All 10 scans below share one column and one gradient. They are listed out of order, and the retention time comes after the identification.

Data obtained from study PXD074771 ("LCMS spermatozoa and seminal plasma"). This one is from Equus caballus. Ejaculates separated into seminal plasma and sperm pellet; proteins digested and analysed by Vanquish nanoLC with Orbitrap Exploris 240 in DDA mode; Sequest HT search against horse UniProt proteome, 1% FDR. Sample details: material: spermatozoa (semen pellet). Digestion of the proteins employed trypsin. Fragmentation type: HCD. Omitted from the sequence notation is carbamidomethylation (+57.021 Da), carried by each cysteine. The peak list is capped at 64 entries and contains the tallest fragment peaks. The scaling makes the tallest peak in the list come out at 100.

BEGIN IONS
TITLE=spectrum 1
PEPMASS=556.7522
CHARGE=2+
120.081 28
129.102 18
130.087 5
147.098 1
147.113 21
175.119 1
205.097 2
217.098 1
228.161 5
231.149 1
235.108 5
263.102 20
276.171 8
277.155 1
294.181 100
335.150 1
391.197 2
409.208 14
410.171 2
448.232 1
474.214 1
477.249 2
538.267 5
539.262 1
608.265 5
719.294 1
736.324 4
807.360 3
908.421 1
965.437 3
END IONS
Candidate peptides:
#1 FGTAQCLCR (0.99)
Identified fragments:
120.08	Imm-F
175.12	y1
205.10	b2
335.15	y2
448.23	y3
474.21	y8-H2O++
608.27	y4
719.29	y5-NH3
736.32	y5
807.36	y6
965.44	y8
RT (min): 21.4

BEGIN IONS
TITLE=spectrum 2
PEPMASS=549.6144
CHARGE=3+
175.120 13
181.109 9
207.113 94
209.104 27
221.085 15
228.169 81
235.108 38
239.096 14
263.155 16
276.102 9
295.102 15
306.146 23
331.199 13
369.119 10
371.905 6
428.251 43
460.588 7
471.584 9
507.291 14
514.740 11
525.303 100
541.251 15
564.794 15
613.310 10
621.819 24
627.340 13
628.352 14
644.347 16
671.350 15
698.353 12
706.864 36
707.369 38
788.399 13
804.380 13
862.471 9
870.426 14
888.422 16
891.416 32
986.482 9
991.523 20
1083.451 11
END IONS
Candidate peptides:
#1 AYAVNHEISHPPPSK (0.99)
Identified fragments:
207.11	a2
235.11	b2
263.16	y5++
306.15	b3
331.20	y3
428.25	y4
471.58	y13+++
507.29	y5-H2O
525.30	y5
564.79	y10++
621.82	y11++
644.35	y6-H2O
671.35	y12++
706.86	y13++
707.37	y13++ isotope
788.40	y14++
862.47	y8
991.52	y9
RT (min): 16.3

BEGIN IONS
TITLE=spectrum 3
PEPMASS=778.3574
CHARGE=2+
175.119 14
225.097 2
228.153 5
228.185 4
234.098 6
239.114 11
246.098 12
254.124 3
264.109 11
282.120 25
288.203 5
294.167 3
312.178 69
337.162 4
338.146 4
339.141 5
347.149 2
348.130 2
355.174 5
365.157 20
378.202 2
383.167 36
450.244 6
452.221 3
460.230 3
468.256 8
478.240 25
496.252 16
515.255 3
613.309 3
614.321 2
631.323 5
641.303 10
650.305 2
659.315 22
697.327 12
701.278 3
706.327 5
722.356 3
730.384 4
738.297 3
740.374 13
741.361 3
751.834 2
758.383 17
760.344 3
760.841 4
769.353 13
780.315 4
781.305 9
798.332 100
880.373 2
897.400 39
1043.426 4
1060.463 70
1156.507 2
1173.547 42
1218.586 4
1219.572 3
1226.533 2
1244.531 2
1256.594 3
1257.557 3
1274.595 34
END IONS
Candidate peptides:
#1 GSHTLYVPNCDHR (0.99)
Identified fragments:
175.12	y1
225.10	SH internal
239.11	HT internal
254.12	a3
264.11	b3-H2O
282.12	b3
294.17	y2-H2O
312.18	y2
355.17	a4
365.16	b4-H2O
378.20	TLY internal
383.17	b4
468.26	a5
478.24	b5-H2O
496.25	b5
631.32	a6
641.30	b6-H2O
659.32	b6
697.33	y11-H2O++
701.28	y5
706.33	y11++
730.38	a7
740.37	b7-H2O
758.38	b7
769.35	parent-H2O++
780.32	y6-H2O
781.31	y6-NH3
798.33	y6
880.37	y7-NH3
897.40	y7
1060.46	y8
1173.55	y9
1226.53	b11-H2O
1244.53	b11
1256.59	y10-H2O
1257.56	y10-NH3
1274.60	y10
RT (min): 16.8

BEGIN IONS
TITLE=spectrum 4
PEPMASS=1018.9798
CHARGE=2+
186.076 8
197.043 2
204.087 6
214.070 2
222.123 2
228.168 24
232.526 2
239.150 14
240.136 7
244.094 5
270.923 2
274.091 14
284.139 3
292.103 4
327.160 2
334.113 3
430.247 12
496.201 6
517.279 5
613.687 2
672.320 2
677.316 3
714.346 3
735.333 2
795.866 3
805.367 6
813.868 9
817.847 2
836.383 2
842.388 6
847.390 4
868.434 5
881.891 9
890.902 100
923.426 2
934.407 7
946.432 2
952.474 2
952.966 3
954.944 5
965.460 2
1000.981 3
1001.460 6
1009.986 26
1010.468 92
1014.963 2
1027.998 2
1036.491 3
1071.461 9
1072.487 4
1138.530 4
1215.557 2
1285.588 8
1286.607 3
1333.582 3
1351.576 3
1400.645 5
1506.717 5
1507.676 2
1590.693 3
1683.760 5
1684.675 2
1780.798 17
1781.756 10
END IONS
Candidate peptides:
#1 QKPGPEDTLHEQCSPWK (0.99)
Identified fragments:
239.15	b2-H2O
240.14	b2-NH3
284.14	PW internal
430.25	y3
496.20	PGPED internal
517.28	y4
672.32	b12-NH3++
677.32	y5
735.33	b7-NH3
805.37	y6
813.87	y13++
836.38	b8-NH3
842.39	y14++
881.89	y15-H2O++
890.90	y15++
934.41	y7
946.43	y16-NH3++
954.94	y16++
1009.99	parent-H2O++
1010.47	parent-NH3++
1071.46	y8
1215.56	b11-NH3
1285.59	y10
1400.65	y11
1590.69	b14-NH3
1683.76	y14
1780.80	y15
RT (min): 23.6

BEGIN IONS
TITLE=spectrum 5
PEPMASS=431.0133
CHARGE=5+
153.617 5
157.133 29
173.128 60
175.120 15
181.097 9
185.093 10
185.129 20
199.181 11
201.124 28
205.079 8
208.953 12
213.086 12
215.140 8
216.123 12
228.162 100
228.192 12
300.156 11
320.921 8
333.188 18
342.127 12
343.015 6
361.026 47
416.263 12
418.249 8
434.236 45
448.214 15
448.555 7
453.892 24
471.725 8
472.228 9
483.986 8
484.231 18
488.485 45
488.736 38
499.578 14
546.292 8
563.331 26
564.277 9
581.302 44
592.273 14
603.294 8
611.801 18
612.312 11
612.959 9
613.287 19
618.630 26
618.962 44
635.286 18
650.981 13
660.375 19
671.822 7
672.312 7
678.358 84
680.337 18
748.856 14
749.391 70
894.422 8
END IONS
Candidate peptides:
#1 VTPDELHHYVQNHFTSAR (0.99)
Identified fragments:
173.13	a2
175.12	y1
201.12	b2
333.19	y3
434.24	y4
453.89	y11+++
471.73	y8-H2O++
472.23	y8-NH3++
499.58	y12+++
564.28	y5-NH3
581.30	y5
592.27	PDELH internal
603.29	y10-NH3++
611.80	y10++
618.63	y15+++
618.96	y15+++ isotope
650.98	y16+++
671.82	y11-NH3++
680.34	y11++
748.86	y12++
RT (min): 30.4

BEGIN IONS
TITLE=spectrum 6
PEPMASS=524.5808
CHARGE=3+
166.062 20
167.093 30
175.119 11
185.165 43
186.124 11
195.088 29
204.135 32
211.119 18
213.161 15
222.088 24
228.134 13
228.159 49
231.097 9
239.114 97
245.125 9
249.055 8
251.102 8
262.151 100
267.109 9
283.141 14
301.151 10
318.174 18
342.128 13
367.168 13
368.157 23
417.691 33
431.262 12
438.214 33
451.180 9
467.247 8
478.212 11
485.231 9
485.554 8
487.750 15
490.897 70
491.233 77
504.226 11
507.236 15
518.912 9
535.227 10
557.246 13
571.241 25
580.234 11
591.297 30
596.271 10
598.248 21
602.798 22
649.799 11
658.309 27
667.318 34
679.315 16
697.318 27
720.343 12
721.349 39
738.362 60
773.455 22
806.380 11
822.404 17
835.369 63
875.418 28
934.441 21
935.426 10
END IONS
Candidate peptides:
#1 THETEVHFCINGK (0.99)
Identified fragments:
186.12	y2-H2O
204.14	y2
211.12	a2
228.13	IN internal
231.10	ET internal
239.11	b2
267.11	HE internal
301.15	y3-NH3
318.17	y3
368.16	b3
417.69	b7++
431.26	y4
438.21	y7++
487.75	y8++
490.90	y12+++
491.23	y12+++ isotope
518.91	parent-NH3+++
571.24	b9++
580.23	b5-H2O
591.30	y5
598.25	b5
602.80	y10++
658.31	y11-H2O++
667.32	y11++
697.32	b6
738.36	y6
875.42	y7
RT (min): 20.4

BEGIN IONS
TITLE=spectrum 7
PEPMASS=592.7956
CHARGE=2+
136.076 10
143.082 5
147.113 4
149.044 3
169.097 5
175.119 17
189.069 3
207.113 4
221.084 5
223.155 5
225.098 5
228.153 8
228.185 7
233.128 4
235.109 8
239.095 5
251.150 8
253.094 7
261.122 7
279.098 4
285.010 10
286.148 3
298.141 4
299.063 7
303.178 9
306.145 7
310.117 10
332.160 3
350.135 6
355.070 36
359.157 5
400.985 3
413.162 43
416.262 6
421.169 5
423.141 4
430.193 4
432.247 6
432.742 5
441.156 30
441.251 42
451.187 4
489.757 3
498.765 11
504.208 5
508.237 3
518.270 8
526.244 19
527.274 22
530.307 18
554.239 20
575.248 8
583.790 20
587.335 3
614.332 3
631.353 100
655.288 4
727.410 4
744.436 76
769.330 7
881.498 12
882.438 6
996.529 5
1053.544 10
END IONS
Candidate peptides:
#1 MGDHLTNIQR (0.99)
Identified fragments:
175.12	y1
189.07	b2
223.16	HL-CO internal
225.10	DH-CO internal
251.15	HL internal
253.09	DH internal
286.15	y2-NH3
303.18	y2
310.12	GDH internal
413.16	a4
416.26	y3
423.14	b4-H2O
432.25	y7-H2O++
432.74	y7-NH3++
441.16	b4
441.25	y7++
489.76	y8-H2O++
498.77	y8++
518.27	y9-H2O++
526.24	a5
527.27	y9++
530.31	y4
554.24	b5
583.79	parent-H2O++
614.33	y5-NH3
631.35	y5
655.29	b6
727.41	y6-NH3
744.44	y6
769.33	b7
881.50	y7
996.53	y8
1053.54	y9
RT (min): 18.4

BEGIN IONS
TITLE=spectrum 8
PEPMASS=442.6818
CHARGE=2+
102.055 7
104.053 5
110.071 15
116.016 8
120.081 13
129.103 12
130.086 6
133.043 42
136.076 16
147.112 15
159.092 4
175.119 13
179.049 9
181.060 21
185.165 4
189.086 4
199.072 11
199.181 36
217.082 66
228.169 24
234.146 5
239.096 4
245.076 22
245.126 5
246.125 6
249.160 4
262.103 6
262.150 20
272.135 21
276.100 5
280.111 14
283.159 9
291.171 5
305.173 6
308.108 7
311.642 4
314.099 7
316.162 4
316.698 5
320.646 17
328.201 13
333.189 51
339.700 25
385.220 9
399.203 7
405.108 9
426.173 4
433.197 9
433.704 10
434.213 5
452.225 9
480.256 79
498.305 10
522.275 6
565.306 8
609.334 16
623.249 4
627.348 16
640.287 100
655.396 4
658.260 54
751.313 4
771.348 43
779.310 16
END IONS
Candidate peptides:
#1 DECFASR (0.99)
Identified fragments:
102.06	Imm-E
120.08	Imm-F
133.04	Imm-C(cam)
175.12	y1
217.08	a2
245.08	b2
245.13	y2-NH3
262.15	y2
280.11	CF-CO internal
308.11	CF internal
311.64	y5-H2O++
316.16	y3-NH3
320.65	y5++
333.19	y3
405.11	b3
480.26	y4
640.29	y5
751.31	y6-H2O
RT (min): 16.2

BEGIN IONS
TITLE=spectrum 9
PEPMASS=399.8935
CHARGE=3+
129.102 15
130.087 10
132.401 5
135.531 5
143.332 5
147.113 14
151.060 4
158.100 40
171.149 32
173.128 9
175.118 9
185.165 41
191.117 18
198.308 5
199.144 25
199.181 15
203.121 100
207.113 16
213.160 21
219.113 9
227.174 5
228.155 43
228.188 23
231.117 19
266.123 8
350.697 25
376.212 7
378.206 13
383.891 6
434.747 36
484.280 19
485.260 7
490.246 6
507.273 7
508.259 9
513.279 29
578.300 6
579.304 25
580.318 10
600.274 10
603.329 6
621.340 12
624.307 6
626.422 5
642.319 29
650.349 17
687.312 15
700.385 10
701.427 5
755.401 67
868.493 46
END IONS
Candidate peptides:
#1 MVVLLEHQTK (0.99)
Identified fragments:
129.10	y1-H2O
130.09	y1-NH3
147.11	y1
171.15	VV-CO internal
185.17	VL-CO internal
199.14	VV internal
199.18	LL-CO internal
203.12	a2
213.16	VL internal
227.17	LL internal
231.12	b2
266.12	HQ internal
376.21	y3
378.21	y6++
434.75	y7++
484.28	y8++
513.28	y4
624.31	y5-H2O
642.32	y5
755.40	y6
868.49	y7
RT (min): 22.9

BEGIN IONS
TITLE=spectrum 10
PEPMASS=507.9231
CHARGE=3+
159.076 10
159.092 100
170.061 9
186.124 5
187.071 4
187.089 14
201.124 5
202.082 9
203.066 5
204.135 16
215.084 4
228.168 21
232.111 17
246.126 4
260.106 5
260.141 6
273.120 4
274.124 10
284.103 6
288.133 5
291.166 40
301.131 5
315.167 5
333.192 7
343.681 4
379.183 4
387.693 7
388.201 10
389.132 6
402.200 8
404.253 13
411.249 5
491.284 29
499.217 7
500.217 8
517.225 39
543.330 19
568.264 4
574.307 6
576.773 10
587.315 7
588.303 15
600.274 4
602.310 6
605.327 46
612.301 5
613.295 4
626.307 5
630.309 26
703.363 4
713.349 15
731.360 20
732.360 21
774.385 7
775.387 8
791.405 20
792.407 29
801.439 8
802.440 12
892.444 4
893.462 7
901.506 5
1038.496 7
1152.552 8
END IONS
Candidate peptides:
#1 KSDADLTWNSLSGK (0.99)
Identified fragments:
159.08	DA-CO internal
159.09	Imm-W
186.12	y2-H2O
187.07	DA internal
201.12	SL internal
202.08	NS internal
203.07	SD internal
204.14	y2
260.14	TW-CO internal
288.13	TW internal
291.17	y3
301.13	WN internal
315.17	NSL internal
387.69	y7-NH3++
389.13	SDAD internal
402.20	b4
404.25	y4
491.28	y5
499.22	b5-H2O
517.23	b5
587.32	y6-H2O
588.30	y6-NH3
605.33	y6
612.30	b6-H2O
630.31	b6
703.36	a7
713.35	b7-H2O
731.36	b7
774.39	y7-NH3
791.41	y7
892.44	y8
RT (min): 29.9